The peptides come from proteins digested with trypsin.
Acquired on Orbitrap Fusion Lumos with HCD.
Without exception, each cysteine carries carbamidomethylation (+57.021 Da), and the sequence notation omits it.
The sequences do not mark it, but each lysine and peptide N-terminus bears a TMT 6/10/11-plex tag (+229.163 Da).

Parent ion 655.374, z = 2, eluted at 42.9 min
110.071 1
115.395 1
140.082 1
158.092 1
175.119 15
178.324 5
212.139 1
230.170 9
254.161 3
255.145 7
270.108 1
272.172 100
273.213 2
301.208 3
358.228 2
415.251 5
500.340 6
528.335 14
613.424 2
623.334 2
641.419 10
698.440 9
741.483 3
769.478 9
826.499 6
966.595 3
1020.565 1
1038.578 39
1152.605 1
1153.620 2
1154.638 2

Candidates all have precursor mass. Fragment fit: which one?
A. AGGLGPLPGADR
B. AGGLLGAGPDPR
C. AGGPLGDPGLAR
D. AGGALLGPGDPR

B
Match counts for b and y ions: 5 for A, 11 for B, 4 for C and 7 for D.

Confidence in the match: 99%
Assignments:
y1-NH3 158.092
y1 175.119
intact tag 230.170
y2-H2O 254.161
y2-NH3 255.145
internal GPD 270.108
y2 272.172
a1 273.213
b1 301.208
b2 358.228
b3 415.251
a4 500.340
b4 528.335
a5 613.424
b5 641.419
b6 698.440
a7 741.483
b7 769.478
b8 826.499
b10-H2O 1020.565
b10 1038.578